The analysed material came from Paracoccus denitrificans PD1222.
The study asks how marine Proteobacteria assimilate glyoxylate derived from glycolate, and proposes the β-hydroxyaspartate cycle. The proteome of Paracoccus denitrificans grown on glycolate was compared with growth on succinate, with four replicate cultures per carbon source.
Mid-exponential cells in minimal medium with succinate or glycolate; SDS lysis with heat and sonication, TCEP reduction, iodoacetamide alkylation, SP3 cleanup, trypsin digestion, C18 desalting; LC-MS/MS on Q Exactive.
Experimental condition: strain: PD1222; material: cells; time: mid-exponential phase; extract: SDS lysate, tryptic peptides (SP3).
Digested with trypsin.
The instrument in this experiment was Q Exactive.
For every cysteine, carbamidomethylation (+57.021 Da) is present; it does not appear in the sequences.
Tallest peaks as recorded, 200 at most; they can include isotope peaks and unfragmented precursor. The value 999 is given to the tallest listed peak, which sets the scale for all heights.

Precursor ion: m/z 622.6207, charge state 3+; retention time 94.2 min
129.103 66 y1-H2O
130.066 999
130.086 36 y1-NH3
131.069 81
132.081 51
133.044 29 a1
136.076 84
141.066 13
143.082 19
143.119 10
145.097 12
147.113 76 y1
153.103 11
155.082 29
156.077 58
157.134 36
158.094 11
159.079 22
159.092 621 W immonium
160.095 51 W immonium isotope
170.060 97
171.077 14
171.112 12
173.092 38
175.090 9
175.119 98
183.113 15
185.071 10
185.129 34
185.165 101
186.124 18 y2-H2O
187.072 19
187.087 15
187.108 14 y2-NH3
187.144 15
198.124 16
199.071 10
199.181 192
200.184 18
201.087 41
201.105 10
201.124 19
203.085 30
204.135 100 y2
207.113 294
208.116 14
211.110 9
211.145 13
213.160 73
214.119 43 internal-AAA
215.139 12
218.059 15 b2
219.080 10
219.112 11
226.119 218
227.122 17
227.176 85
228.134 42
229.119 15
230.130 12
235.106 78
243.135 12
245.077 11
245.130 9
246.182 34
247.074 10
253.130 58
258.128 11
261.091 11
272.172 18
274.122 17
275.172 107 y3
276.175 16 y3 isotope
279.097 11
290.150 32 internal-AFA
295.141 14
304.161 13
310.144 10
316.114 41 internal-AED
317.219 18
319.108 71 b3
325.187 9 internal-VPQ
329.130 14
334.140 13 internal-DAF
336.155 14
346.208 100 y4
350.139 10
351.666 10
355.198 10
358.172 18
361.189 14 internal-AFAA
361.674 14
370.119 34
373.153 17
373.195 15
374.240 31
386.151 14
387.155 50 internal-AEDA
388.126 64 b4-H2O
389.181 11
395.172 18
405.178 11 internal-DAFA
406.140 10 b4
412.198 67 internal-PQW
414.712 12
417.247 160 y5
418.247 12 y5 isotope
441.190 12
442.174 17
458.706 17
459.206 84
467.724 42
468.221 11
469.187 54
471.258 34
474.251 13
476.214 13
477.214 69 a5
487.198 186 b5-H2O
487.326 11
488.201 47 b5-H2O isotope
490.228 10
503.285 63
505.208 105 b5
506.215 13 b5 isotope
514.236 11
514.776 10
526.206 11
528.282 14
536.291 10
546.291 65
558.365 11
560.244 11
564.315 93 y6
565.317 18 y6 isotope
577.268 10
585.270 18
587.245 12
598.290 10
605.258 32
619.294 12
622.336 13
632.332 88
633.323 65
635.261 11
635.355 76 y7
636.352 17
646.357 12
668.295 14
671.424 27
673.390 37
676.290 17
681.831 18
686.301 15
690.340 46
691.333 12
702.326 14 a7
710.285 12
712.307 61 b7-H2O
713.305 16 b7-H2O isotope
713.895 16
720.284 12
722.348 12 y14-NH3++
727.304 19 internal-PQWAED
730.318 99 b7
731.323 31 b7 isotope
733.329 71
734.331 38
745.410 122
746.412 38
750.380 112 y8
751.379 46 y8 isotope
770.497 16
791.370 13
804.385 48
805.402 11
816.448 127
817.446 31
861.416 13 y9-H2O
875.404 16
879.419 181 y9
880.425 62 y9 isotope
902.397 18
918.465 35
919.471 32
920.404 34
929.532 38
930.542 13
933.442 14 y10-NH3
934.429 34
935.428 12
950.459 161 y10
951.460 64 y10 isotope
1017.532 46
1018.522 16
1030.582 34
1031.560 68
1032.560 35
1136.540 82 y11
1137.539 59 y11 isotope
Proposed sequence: CGTSVPQWAEDAFAAAGK
ID confidence: 99%
Mass error: -0.6 ppm
Intensity explained: 38%
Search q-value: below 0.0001
Species: Paracoccus denitrificans
Residues whose order the peaks leave open: C1-G2, P6-Q7